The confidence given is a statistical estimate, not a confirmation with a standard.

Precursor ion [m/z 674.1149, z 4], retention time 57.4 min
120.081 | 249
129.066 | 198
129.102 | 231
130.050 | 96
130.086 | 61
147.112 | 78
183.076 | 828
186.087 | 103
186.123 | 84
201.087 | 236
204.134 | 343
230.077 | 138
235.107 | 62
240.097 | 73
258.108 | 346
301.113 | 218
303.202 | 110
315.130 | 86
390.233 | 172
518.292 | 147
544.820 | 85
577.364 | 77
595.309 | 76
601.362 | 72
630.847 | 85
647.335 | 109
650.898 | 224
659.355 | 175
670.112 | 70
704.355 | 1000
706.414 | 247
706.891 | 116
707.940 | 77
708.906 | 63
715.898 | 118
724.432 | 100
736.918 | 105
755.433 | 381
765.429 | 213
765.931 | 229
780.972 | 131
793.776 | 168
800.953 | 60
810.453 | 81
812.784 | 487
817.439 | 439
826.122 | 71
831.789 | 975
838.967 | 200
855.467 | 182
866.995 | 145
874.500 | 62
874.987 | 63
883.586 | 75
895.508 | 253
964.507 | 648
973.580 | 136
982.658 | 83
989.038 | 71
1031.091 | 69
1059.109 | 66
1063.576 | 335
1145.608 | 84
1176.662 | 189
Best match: [Acetyl]-SAGGDFGNPLRKFKLVFLGEQSVGK (99%)
Calculated mass: 2692.4337 Da; Precursor error: -1.2 ppm; Protein: Ras-related protein Rab-6B (RAB6B, Q9NRW1); Position in protein: 2-26; Taxon: Homo sapiens; Precursor neutral mass: 2692.430 Da; Order not fixed by the main ion series: G7-N8, P9-K14
Peak annotations: 704.355 -> y7, 831.789 -> y23^3, 183.076 -> b2-H2O, 964.507 -> y9, 812.784 -> y22^3, 817.439 -> y8, 755.433 -> y20^3, 258.108 -> b3, 204.134 -> y2, 1063.576 -> y10, 120.081 -> imm. F, 706.414 -> y19^3, 201.087 -> b2, 129.102 -> y1-H2O, 301.113 -> int AGGD, 129.066 -> int AG, 1176.662 -> y11, 855.467 -> y24^3, 390.233 -> y4, 793.776 -> y21^3, 518.292 -> y5, 230.077 -> int GGD, 973.580 -> y17^2, 303.202 -> y3, 647.335 -> y6, 186.087 -> int AGG, 130.050 -> b1, 315.130 -> b4, 186.123 -> y2-H2O, 147.112 -> y1, 240.097 -> b3-H2O, 1059.109 -> y19^2, 130.086 -> y1-NH3

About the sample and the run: The sample analysed here came from Homo sapiens. The peptides result from digestion with trypsin. Fragmentation used: HCD.